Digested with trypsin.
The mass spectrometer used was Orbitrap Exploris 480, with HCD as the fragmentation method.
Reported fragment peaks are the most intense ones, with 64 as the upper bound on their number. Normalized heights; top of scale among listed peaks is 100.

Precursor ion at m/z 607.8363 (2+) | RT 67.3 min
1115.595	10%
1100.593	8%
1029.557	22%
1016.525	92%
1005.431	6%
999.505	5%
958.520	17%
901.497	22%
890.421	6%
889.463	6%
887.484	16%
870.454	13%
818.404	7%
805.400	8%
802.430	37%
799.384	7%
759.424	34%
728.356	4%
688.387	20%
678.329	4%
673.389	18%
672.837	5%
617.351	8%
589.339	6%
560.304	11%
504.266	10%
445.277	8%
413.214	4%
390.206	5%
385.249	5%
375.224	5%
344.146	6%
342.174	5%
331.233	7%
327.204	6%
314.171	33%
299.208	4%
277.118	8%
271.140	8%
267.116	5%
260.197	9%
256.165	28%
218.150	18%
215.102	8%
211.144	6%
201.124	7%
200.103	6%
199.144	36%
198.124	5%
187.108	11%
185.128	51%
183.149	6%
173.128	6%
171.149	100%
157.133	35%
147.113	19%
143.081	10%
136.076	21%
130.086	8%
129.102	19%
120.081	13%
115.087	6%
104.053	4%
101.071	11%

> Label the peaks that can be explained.
129.102 = y1-H2O, 130.086 = y1-NH3, 147.113 = y1, 171.149 = a2, 187.108 = int. VD-CO, 199.144 = b2, 201.124 = y2-NH3, 215.102 = int. VD, 218.150 = y2, 314.171 = b3, 331.233 = y3, 344.146 = int. DVE, 445.277 = y4, 560.304 = y5, 673.389 = y6, 802.430 = y7, 901.497 = y8, 999.505 = y9-NH3, 1016.525 = y9, 1115.595 = y10

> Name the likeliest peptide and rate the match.
VVDVEIDNLAK
Match confidence: 0.99
Likely interfering peptide: LAAAQAAIEDLK, charge 2, m/z 607.34; its peaks: 185.128 = b2, 256.165 = b3, 260.197 = y2, 327.204 = b4, 375.224 = y3, 504.266 = y4, 617.351 = y5, 688.387 = y6, 759.424 = y7, 887.484 = y8, 958.520 = y9, 1029.557 = y10, 1100.593 = y11